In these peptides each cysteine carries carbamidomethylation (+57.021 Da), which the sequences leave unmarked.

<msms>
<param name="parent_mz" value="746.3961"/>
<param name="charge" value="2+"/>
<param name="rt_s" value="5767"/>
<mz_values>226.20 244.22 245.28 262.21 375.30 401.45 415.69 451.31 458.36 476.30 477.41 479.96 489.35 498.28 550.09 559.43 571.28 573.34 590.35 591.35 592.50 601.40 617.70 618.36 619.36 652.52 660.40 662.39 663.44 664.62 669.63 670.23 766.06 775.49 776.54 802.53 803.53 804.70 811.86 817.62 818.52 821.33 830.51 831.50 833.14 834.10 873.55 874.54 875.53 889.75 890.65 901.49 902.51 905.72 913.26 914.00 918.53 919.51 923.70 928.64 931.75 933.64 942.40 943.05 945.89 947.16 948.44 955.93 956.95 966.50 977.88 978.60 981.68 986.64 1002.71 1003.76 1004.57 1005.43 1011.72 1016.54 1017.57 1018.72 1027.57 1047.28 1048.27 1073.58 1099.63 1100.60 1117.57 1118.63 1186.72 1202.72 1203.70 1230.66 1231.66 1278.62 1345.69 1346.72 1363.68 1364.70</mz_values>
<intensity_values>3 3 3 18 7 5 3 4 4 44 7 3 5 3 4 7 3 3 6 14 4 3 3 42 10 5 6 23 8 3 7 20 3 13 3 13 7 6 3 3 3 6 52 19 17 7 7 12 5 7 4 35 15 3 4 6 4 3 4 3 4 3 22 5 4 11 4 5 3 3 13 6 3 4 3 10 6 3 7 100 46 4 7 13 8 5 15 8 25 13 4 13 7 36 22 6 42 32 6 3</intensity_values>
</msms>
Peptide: GRFQEVIADTIDK - 0.99
Calculated monoisotopic mass: 1490.7729 Da; Explained intensity: 68%; Order taken from the database: G1-R2, F3-Q4
Identified fragments: 244.22 -> y2-H2O, 262.21 -> y2, 375.30 -> y3, 458.36 -> y4-H2O, 476.30 -> y4, 477.41 -> y4 13C, 489.35 -> b4, 573.34 -> y5-H2O, 590.35 -> a5, 591.35 -> y5, 592.50 -> y5 13C, 601.40 -> b5-NH3, 618.36 -> b5, 619.36 -> b5 13C, 662.39 -> y6, 663.44 -> y6 13C, 775.49 -> y7, 776.54 -> y7 13C, 802.53 -> a7, 830.51 -> b7, 831.50 -> b7 13C, 873.55 -> a8, 874.54 -> y8, 875.53 -> y8 13C, 901.49 -> b8, 902.51 -> b8 13C, 1003.76 -> y9, 1004.57 -> y9 13C, 1016.54 -> b9, 1017.57 -> b9 13C, 1099.63 -> b10-H2O, 1117.57 -> b10, 1118.63 -> b10 13C, 1202.72 -> a11, 1230.66 -> b11, 1231.66 -> b11 13C, 1278.62 -> y11, 1345.69 -> b12, 1346.72 -> b12 13C

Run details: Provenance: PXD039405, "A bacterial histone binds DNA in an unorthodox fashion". Conditions of this sample: organism: Bdellovibrio bacteriovorus; material: cells; extract: sucrose gradient top fraction (soluble cytosolic proteins); method: LTQ Orbitrap Velos, CID, 120 min stepped gradient. enzyme=trypsin. Fragmentation by CID. Fragment tolerance: 0.5 m/z.